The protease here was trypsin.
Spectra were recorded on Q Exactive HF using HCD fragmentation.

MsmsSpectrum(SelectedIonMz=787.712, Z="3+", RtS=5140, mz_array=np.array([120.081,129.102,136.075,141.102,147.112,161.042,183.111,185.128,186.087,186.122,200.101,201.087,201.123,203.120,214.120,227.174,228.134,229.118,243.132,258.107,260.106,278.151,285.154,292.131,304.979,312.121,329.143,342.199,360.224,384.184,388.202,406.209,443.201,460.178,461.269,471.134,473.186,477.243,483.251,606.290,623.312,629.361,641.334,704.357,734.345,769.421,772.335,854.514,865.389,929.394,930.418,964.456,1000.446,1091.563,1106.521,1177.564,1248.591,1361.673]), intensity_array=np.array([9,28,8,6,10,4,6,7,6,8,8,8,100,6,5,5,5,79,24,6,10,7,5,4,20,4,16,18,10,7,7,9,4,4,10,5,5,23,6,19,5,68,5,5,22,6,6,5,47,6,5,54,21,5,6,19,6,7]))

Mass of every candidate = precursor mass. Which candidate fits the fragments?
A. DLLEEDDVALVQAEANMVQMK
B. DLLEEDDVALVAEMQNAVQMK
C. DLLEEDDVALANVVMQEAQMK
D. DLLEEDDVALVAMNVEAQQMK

Which one? C, DLLEEDDVALANVVMQEAQMK. Matches among the b and y ions: 9 for A, 9 for B, 15 for C and 10 for D.

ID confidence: very strong
Ions assigned:
ion	m/z
y1-H2O+	129.102
y1+	147.112
int(AL)	185.128
int(AN)	186.087
int(AQ)	200.101
int(EA)	201.087
a2+	201.123
int(LL)	227.174
b2+	229.118
int(LE)	243.132
int(QE)	258.107
int(MQ)	260.106
y2+	278.151
int(ANV)	285.154
int(QEA)	329.143
b3+	342.199
y3-H2O+	388.202
y3+	406.209
y4+	477.243
y5+	606.290
y6+	734.345
y7+	865.389
b8+	929.394
y8+	964.456
b9+	1000.446
y10+	1177.564
y11+	1248.591
y12+	1361.673